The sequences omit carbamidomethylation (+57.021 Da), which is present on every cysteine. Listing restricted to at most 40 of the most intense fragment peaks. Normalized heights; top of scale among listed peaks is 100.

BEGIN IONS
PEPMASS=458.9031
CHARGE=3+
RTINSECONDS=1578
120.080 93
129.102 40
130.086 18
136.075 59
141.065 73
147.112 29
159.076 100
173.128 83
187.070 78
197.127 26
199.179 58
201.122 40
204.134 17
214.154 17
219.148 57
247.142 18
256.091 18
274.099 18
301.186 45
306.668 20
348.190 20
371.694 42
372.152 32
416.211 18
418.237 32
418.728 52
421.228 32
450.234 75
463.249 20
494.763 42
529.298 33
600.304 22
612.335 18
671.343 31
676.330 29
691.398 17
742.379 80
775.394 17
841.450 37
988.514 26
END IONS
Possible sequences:
- GESLFVAAHTSAGK [99%]
PTMs: none
Chemical formula: C60H95N17O20
Mass error: -4.7 ppm
Share of listed intensity explained: 62%
From protein: Helicase SKI2W (skih-2, Q19103)
Protein's organism: Caenorhabditis elegans
Measured neutral mass: 1373.687 Da
Stretches of unproven order: G1-E2, T10-A12
Peak annotations:
ion	m/z
imm. F	120.080
y1-H2O	129.102
y1-NH3	130.086
y1	147.112
a2	159.076
int SL-CO	173.128
b2	187.070
int SL	201.122
y2	204.134
int FV-CO	219.148
int FV	247.142
b3-H2O	256.091
b3	274.099
int SLF	348.190
y8^2	371.694
y9^2	421.228
y5	463.249
y10^2	494.763
y6	600.304
y7	671.343
y8	742.379
b8	775.394
y9	841.450
y10	988.514

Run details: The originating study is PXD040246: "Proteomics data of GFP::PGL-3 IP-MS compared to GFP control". In terms of species, the sample is from Caenorhabditis elegans. Recorded for this sample: material: embryos; treatment: heat stress (26 °C); extract: GFP-Trap immunoprecipitation. Cleaved with trypsin. Measured on Orbitrap Exploris 480 (HCD).